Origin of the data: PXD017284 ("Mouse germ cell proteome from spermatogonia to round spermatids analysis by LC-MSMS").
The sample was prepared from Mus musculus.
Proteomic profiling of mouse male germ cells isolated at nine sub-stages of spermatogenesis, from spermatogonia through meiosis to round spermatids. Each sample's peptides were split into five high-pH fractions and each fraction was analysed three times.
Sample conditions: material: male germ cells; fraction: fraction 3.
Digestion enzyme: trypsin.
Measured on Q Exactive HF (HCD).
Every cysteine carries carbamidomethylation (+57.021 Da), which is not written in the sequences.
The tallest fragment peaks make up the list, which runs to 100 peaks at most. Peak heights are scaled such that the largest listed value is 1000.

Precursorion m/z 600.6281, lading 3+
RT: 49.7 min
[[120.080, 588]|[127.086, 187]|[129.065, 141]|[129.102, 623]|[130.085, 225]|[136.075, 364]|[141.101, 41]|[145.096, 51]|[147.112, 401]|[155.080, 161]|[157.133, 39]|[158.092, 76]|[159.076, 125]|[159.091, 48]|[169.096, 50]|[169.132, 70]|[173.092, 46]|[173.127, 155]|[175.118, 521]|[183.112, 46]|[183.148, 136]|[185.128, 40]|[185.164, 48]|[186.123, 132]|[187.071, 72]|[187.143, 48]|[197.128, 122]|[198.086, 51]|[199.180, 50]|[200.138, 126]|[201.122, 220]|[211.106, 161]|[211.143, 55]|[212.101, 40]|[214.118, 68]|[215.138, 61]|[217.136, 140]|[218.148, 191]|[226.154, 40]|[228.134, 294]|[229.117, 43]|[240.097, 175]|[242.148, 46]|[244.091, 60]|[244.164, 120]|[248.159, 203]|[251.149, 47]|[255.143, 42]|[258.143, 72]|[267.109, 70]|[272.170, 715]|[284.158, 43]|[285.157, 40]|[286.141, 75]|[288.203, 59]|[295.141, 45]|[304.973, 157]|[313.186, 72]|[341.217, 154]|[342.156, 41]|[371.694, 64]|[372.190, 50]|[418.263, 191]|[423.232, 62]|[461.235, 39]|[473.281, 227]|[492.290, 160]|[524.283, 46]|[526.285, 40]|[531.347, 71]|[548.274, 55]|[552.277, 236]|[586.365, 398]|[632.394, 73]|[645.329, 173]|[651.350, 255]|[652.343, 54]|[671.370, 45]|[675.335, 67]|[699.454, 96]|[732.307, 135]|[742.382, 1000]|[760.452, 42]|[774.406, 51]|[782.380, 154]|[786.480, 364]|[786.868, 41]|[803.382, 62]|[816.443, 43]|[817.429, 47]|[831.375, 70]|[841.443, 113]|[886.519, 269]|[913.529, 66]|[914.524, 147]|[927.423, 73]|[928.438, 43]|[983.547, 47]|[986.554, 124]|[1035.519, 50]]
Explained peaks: 175.118 y1; 548.274 y5; 645.329 y6; 742.382 y7; 371.694 y7++; 841.443 y8; 1035.519 y10; 786.868 y15++; 228.134 b2; 285.157 b3; 158.092 y1-NH3; 211.106 b2-NH3; 200.138 a2; 244.091 int GAD; 342.156 int FGH; 120.080 imm. F
Peptide call: VQGADFFGHVPPSASQR
Chance of being right: 99%
Alternatives: none close
PTMs: none; Monoisotopic mass: 1798.8751 Da; Mass error: -7.0 ppm; Matched intensity: 25%; Bond coverage: 8 of 16; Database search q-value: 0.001; From protein: Lysine-specific histone demethylase 1B (Kdm1b, Q8CIG3); Taxon: Mus musculus; Observed mass: 1798.862 Da; Residues whose order the peaks leave open: V1-Q2, A4-F7, G8-H9, S13-Q16
Likely co-fragmented peptide: TAIHEVMEQQTISIAK, 3+, precursor 600.31. Ions: 147.112 y1; 173.092 b2; 218.148 y2; 418.263 y4; 423.232 b4; 531.347 y5; 552.277 b5; 632.394 y6; 760.452 y7; 782.380 b7